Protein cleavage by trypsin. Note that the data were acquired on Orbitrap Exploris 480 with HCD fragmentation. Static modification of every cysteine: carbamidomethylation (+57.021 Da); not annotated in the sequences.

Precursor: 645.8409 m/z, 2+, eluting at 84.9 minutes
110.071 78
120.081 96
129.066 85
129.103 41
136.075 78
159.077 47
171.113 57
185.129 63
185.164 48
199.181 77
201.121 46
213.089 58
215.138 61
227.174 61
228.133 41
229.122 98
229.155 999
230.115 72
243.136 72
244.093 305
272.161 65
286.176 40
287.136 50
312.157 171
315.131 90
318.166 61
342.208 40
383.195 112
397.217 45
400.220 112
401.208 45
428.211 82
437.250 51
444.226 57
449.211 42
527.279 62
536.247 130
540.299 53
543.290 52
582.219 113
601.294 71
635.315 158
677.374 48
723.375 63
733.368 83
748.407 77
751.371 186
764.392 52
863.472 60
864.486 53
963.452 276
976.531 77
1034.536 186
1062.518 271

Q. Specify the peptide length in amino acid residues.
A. It has 13 residues.

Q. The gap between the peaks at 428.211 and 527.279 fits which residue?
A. Difference 99.068, in line with valine (V) (residue mass 99.068).

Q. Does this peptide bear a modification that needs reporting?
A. None to report.

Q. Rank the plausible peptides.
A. {"AGDALVSHPDVPL": "very strong, 99%"}

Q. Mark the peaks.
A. 229.155 y2+ | 540.299 y5+ | 677.374 y6+ | 764.392 y7+ | 863.472 y8+ | 976.531 y9+ | 129.066 b2+ | 244.093 b3+ | 315.131 b4+ | 428.211 b5+ | 527.279 b6+ | 751.371 b8+ | 963.452 b10+ | 1062.518 b11+ | 733.368 b8-H2O+ | 287.136 a4+ | 400.220 a5+ | 723.375 a8+ | 185.129 AL internal | 312.157 PDV internal | 437.250 LVSH internal | 449.211 HPDV internal | 110.071 Imm-H

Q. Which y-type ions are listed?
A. y2, y5, y6, y7, y8 and y9.

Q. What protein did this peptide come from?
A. 2-aminomuconic semialdehyde dehydrogenase (aldh8a1, Q66I21), residues 214 to 226.